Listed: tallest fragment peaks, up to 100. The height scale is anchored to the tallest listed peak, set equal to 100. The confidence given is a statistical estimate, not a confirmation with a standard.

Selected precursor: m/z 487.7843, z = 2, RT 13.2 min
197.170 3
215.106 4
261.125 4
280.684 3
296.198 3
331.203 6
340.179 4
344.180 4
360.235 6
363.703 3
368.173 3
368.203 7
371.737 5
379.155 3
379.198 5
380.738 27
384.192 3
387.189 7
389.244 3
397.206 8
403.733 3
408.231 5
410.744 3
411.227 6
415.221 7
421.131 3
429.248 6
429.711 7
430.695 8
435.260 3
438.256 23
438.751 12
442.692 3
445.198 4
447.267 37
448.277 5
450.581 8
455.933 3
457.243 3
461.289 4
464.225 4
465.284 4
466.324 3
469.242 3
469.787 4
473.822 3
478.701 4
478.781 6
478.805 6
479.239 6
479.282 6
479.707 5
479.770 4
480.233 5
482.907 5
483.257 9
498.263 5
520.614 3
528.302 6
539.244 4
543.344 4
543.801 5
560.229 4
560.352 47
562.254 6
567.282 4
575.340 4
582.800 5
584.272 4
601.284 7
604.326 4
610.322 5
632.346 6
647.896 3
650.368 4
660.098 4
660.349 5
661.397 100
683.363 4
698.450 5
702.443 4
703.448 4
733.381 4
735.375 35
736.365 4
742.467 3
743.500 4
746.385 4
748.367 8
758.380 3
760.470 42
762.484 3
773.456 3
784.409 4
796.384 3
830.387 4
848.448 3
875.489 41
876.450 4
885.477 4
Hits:
1. VDVTLSGKR - 0.99
Modifications: none
Theoretical neutral mass: 973.5556 Da
Explained intensity: 49%
Bonds covered: 6 of 8
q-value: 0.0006
Residues the ladder does not order: G7-R9
Fragment matches: 661.397 is y6; 560.352 is y5; 760.470 is y7; 875.489 is y8; 447.267 is y4; 380.738 is y7++; 438.256 is y8++; 397.206 is b4-H2O; 415.221 is b4; 528.302 is b5; 479.282 is prec-H2O++ isotope; 478.781 is prec-H2O++; 331.203 is y6++; 429.248 is y8-H2O++; 360.235 is y3; 371.737 is y7-H2O++; 215.106 is b2; 280.684 is y5++; 742.467 is y7-H2O

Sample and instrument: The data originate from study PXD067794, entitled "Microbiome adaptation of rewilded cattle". The analysed material came from Bos taurus. Conditions of this sample: material: feces; setting: rewilded free-ranging herd, forest and coastal foraging; extract: microbial cell protein, in-gel tryptic digest. Digestion was done with trypsin. MS/MS acquired on timsTOF Pro.